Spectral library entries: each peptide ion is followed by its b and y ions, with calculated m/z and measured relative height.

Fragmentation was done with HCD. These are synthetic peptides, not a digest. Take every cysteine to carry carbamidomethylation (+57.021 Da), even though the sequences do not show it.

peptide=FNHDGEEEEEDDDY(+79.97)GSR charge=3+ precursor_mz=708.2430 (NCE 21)
319.172 [35] = y3;
396.632 [10] = y6^2;
454.145 [41] = y7^2;
479.680 [33] = b8^2;
518.666 [37] = y8^2;
544.202 [69] = b9^2;
562.202 [17] = y4;
583.188 [16] = y9^2;
608.723 [90] = b10^2;
666.237 [58] = b11^2;
677.229 [47] = y5;
723.750 [36] = b12^2;
781.263 [36] = b13^2;
792.256 [44] = y6;
829.311 [33] = b7;
902.778 [13] = b14^2;
907.283 [100] = y7;
958.354 [38] = b8;
1036.326 [37] = y8;
1087.396 [43] = b9;
1216.439 [10] = b10

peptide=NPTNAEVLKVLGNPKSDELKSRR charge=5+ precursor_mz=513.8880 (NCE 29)
175.119 [11] = y1;
212.103 [33] = b2;
330.219 [56] = y5^2;
394.741 [22] = y6^2;
405.898 [44] = y10^3;
462.920 [22] = y12^3;
495.770 [67] = y8^2;
500.614 [44] = y13^3;
533.637 [100] = y14^3;
559.817 [22] = y9^2;
576.336 [67] = y15^3;
608.344 [22] = y10^2;
647.053 [22] = y17^3;
690.067 [33] = y18^3;
693.876 [22] = y12^2;
713.746 [22] = y19^3;
750.418 [11] = y13^2;
751.761 [11] = y20^3;
799.952 [11] = y14^2

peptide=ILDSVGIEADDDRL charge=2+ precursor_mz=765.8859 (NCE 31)
132.102 [3] = y1;
227.175 [23] = b2;
288.203 [9] = y2;
342.202 [18] = b3;
403.230 [20] = y3;
429.234 [9] = b4;
518.257 [12] = y4;
528.303 [3] = b5;
585.324 [6] = b6;
633.284 [7] = y5;
704.321 [18] = y6;
833.364 [40] = y7;
946.448 [17] = y8;
1003.469 [100] = y9;
1102.537 [15] = y10;
1189.570 [15] = y11;
1304.596 [33] = y12;
1417.681 [5] = y13

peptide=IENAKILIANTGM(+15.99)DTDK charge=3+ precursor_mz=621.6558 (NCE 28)
147.113 [21] = y1;
243.134 [64] = b2;
262.140 [6] = y2;
363.187 [12] = y3;
391.742 [14] = b7^2;
448.284 [7] = b8^2;
449.185 [7] = y8^2;
478.214 [6] = y4;
483.803 [10] = b9^2;
556.309 [19] = b5;
591.348 [9] = b11^2;
625.250 [9] = y5;
669.393 [43] = b6;
682.271 [72] = y6;
782.477 [100] = b7;
783.319 [65] = y7;
801.414 [8] = b15^2;
810.917 [20] = y15^2;
875.438 [13] = y16^2;
895.561 [25] = b8;
897.362 [87] = y8;
966.598 [11] = b9;
968.399 [94] = y9;
1081.483 [29] = y10;
1194.567 [18] = y11

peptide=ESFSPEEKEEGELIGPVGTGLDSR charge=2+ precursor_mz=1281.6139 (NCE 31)
175.119 [7] = y1;
217.082 [3] = b2;
262.151 [76] = y2;
364.150 [3] = b3;
377.178 [7] = y3;
451.182 [5] = b4;
490.262 [3] = y4;
547.283 [11] = y5;
648.331 [6] = y6;
677.278 [3] = b6;
705.353 [27] = y7;
804.421 [3] = y8;
806.320 [4] = b7;
878.957 [5] = y17^2;
901.474 [28] = y9;
934.415 [4] = b8;
943.479 [5] = y18^2;
958.495 [100] = y10;
1056.526 [23] = y20^2;
1063.458 [9] = b9;
1071.579 [28] = y11;
1100.042 [8] = y21^2;
1173.577 [3] = y22^2;
1184.663 [21] = y12;
1192.500 [9] = b10;
1217.093 [4] = y23^2;
1249.522 [2] = b11;
1313.706 [5] = y13;
1370.727 [23] = y14;
1378.564 [4] = b12;
1491.649 [4] = b13;
1499.770 [13] = y15;
1604.733 [7] = b14;
1628.813 [17] = y16;
1661.754 [2] = b15;
1756.908 [6] = y17;
1885.950 [3] = y18

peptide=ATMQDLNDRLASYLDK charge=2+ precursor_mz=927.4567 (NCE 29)
147.113 [48] = y1;
173.092 [7] = b2;
262.140 [100] = y2;
375.224 [50] = y3;
432.191 [7] = b4;
538.287 [23] = y4;
547.218 [10] = b5;
615.301 [11] = b11^2;
625.319 [36] = y5;
654.351 [26] = y11^2;
696.356 [11] = y6;
775.894 [28] = y13^2;
841.414 [47] = y14^2;
889.372 [11] = b8;
891.938 [8] = y15^2;
965.541 [33] = y8;
1045.473 [10] = b9;
1158.557 [8] = b10;
1194.611 [10] = y10;
1229.594 [46] = b11;
1307.695 [23] = y11;
1316.626 [37] = b12;
1422.722 [19] = y12;
1479.690 [37] = b13;
1550.781 [8] = y13;
1592.774 [33] = b14;
1707.801 [19] = b15

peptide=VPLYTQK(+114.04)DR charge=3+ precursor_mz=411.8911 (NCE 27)
175.119 [26] = y1;
197.128 [20] = b2;
266.646 [4] = y3^2;
290.146 [62] = y2;
310.213 [8] = b3;
330.675 [3] = y4^2;
381.199 [14] = y5^2;
462.730 [24] = y6^2;
473.276 [10] = b4;
519.272 [14] = y7^2;
530.277 [9] = b8^2;
532.284 [79] = y3;
567.799 [100] = y8^2;
574.324 [6] = b5;
660.342 [31] = y4;
702.382 [3] = b6;
761.390 [59] = y5;
924.453 [68] = y6;
1037.537 [15] = y7

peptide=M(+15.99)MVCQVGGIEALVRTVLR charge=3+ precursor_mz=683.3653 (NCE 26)
175.119 [2] = y1;
279.083 [37] = b2;
378.152 [21] = b3;
464.309 [2] = y8^2;
528.830 [2] = y9^2;
538.182 [5] = b4;
613.883 [6] = y11^2;
642.393 [53] = y12^2;
666.241 [3] = b5;
691.928 [29] = y13^2;
755.957 [28] = y14^2;
765.309 [6] = b6;
835.972 [81] = y15^2;
885.506 [100] = y16^2;
951.027 [2] = y17^2

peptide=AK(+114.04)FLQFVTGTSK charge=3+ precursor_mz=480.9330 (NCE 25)
147.113 [2] = y1;
234.145 [4] = y2;
247.134 [5] = y5^2;
287.671 [5] = b4^2;
296.669 [4] = y6^2;
314.182 [5] = b2;
335.193 [3] = y3;
351.700 [11] = b5^2;
370.203 [5] = y7^2;
392.214 [19] = y4;
425.235 [11] = b6^2;
434.232 [1] = y8^2;
461.251 [13] = b3;
474.769 [1] = b7^2;
493.262 [100] = y5;
525.293 [3] = b8^2;
574.335 [25] = b4;
592.330 [46] = y6;
685.377 [6] = y11^2;
702.393 [37] = b5;
739.398 [54] = y7;
849.462 [33] = b6;
867.457 [4] = y8;
948.530 [2] = b7